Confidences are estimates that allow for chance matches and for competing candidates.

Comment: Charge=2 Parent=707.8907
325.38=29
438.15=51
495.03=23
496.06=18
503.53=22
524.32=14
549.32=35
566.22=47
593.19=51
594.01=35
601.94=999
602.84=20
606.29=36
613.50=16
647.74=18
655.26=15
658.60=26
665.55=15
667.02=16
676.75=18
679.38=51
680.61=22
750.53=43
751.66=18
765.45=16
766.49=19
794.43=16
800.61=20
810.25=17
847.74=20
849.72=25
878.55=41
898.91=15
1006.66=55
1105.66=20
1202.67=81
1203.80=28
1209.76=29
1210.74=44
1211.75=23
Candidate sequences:
1. VIPVQQAIQM(+31.99)QK (85%)
Modifications: dioxidation on M10
Monoisotopic mass: 1413.7650 Da
Mass error: +1.3 ppm
Matched intensity: 71%
Bond coverage: 8 of 11
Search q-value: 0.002
Protein's organism: Sus scrofa
Stretches of unproven order: P3-V4, M10-K12
Ions assigned:
- 438.15: y3+
- 549.32: y4-NH3+
- 566.22: y4+
- 601.94: y10++
- 658.60: y11++
- 679.38: y5+
- 750.53: y6+
- 751.66: y6+ iso1
- 849.72: b8+
- 878.55: y7+
- 1006.66: y8+
- 1202.67: y10+
- 1203.80: y10+ iso1

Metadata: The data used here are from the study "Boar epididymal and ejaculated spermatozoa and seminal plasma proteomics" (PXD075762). Origin (species): Sus scrofa domesticus. The sample: strain: Pietrain; material: ejaculated spermatozoa; health: mature fertile; fraction: gel band 18; extract: SDS extraction, SDS-PAGE in-gel tryptic digest. Proteolysis was carried out with trypsin. MS/MS on LTQ Orbitrap Velos, fragmentation by CID. The fragment scans are low resolution (about ±0.5 m/z).